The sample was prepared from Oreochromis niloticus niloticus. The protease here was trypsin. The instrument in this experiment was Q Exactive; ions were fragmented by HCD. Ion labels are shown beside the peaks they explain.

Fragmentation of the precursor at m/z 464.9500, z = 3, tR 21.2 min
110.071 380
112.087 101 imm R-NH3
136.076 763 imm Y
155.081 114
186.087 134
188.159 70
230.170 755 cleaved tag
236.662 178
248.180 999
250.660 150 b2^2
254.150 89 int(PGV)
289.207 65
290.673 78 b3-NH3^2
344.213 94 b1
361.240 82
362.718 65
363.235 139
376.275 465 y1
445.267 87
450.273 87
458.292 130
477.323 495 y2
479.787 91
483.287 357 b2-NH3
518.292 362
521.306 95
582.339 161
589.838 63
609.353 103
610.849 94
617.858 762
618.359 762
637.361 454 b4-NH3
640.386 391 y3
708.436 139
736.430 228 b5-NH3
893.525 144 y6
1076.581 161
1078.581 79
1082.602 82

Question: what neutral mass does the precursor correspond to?
Multiplying (m/z − 1.00728) by 3 gives a neutral mass of 1391.828 Da.

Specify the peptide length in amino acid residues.
A total of 8 residues.

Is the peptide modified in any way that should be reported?
Yes - a TMT 6/10/11-plex tag on the N-terminus and a TMT 6/10/11-plex tag on K8.

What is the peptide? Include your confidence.
1) [+229.1629]-NRPGVYTK[+229.1629] 99%

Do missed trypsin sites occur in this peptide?
None were missed.

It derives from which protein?
trypsin (prss1, I3KHT2), residues 224 to 231.